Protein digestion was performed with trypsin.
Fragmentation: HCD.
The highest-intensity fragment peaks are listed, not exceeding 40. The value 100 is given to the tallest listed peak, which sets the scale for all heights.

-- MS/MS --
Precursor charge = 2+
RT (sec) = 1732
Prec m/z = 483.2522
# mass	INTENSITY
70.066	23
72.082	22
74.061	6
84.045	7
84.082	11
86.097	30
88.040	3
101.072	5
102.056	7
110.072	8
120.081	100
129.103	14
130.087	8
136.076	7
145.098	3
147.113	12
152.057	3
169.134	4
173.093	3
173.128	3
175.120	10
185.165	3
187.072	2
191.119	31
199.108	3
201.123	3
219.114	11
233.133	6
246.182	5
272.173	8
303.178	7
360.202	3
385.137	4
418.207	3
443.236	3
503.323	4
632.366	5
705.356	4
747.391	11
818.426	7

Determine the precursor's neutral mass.
The value is 964.490 Da, the product of (m/z − 1.00728) and 2.

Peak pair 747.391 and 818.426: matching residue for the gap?
The residue matching the gap of 71.035 is alanine (A), residue mass 71.037.

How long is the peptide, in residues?
Number of residues: 9.

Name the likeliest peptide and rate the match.
* FADEGTVVK (prob. 0.99)

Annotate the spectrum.
- y_1, 147.113
- y_2, 246.182
- y_5, 503.323
- y_6, 632.366
- y_7, 747.391
- y_8, 818.426
- b_2, 219.114
- y_1-H2O, 129.103
- y_1-NH3, 130.087
- a_2, 191.119
- internal TV-CO, 173.128
- internal AD, 187.072
- internal TV, 201.123
- Imm-V, 72.082
- Imm-T, 74.061
- Imm-E-H2O, 84.045
- Imm-K-NH3, 84.082
- Imm-D, 88.040
- Imm-E, 102.056
- Imm-F, 120.081

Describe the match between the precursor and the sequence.
We calculate m/z 483.2506, so the error is +3.4 ppm.

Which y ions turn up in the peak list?
y1, y2, y5, y6, y7 and y8.

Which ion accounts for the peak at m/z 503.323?
The identity of the m/z 503.323 peak is y_5: the last 5 residues (GTVVK), charge 1+.

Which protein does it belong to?
Putative E3 ubiquitin-protein ligase UBR7 (UBR7, Q8N806), residues 390 to 398.